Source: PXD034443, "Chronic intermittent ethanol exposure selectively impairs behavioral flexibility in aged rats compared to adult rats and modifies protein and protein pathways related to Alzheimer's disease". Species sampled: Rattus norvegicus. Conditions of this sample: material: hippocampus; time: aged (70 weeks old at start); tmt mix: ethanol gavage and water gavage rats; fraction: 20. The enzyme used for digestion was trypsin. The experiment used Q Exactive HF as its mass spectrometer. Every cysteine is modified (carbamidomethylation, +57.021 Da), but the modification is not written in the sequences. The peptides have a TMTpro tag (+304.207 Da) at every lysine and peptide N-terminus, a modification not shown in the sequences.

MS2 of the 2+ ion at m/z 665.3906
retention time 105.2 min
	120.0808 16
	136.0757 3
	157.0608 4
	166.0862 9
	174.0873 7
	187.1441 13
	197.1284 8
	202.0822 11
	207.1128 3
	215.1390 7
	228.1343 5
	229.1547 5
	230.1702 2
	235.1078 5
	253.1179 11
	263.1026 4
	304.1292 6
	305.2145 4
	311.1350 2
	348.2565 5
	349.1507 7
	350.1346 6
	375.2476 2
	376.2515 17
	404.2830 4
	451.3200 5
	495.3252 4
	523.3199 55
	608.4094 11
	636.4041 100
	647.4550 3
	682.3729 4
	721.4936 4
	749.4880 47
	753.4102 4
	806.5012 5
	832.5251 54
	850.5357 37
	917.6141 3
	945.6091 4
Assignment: AFIITINSF
P(correct): 0.99
Next best: none in contention
Modified residues: only the fixed ones
Chemical formula: C58[13C]7H101N11[15N]2O16
Source protein: ATPase H+ transporting V0 subunit D1 (Atp6v0d1, F7FFW7)
Location: 282-290
Species: Rattus norvegicus
Peptide ends: one end was not made by the enzyme
Ions assigned:
mz,ion
166.0862,y1
253.1179,y2
376.2515,b1
523.3199,b2
636.4041,b3
749.4880,b4
850.5357,b5
235.1078,y2-H2O
349.1507,y3-H2O
350.1346,y3-NH3
832.5251,b5-H2O
945.6091,b6-H2O
348.2565,a1
495.3252,a2
608.4094,a3
721.4936,a4
174.0873,internal NS-CO
187.1441,internal IT-CO
197.1284,internal IT-H2O
202.0822,internal NS
215.1390,internal IT
228.1343,internal IN
120.0808,F immonium
305.2145,intact tag